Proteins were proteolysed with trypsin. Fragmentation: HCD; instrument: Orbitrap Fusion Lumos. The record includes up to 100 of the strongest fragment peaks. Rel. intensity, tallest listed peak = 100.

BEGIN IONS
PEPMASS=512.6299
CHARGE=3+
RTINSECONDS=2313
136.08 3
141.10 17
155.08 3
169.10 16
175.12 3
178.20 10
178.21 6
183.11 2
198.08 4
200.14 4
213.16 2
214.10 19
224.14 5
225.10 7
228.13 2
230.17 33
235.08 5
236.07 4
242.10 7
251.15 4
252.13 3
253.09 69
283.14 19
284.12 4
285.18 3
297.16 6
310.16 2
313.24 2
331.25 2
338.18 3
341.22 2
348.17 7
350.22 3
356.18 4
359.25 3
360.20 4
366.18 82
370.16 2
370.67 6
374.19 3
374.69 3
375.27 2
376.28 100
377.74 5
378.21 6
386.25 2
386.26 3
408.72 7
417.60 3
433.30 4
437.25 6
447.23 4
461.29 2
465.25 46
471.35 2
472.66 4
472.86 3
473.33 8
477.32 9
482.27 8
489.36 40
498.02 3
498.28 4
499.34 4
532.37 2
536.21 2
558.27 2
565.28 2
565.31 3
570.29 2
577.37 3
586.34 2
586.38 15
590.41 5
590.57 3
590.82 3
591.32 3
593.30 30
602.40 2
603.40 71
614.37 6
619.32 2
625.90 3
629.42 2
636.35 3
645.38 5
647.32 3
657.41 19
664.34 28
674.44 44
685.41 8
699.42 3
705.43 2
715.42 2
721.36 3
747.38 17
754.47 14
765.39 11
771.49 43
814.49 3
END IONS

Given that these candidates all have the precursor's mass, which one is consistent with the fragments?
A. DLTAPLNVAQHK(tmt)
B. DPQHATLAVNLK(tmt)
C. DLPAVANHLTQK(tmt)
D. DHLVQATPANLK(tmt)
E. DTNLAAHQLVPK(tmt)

Answer: D
The b and y ions that match come to 1 for A, 3 for B, 1 for C, 13 for D and 2 for E.

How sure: 0.99
Peak annotations:
376.28	y1+ +K(tmt)
489.36	y2+ +L
603.40	y3+ +N
674.44	y4+ +A
771.49	y5+ +P
386.25	y5++
253.09	b2+ +DH
366.18	b3+ +L
465.25	b4+ +V
593.30	b5+ +Q
297.16	b5++
664.34	b6+ +A
765.39	b7+ +T
359.25	y1-NH3+
471.35	y2-H2O+
586.38	y3-NH3+
657.41	y4-NH3+
754.47	y5-NH3+
377.74	y5-NH3++
235.08	b2-H2O+
348.17	b3-H2O+
447.23	b4-H2O+
647.32	b6-NH3+
747.38	b7-H2O+
374.19	b7-H2O++
374.69	b7-NH3++
225.10	a2+
338.18	a3+
437.25	a4+
565.31	a5+
636.35	a6+
141.10	int. PA-CO
169.10	int. PA
200.14	int. VQ-CO
213.16	int. LV
228.13	int. VQ
251.15	int. HL
283.14	int. PAN
341.22	int. LVQ
350.22	int. HLV
230.17	whole tag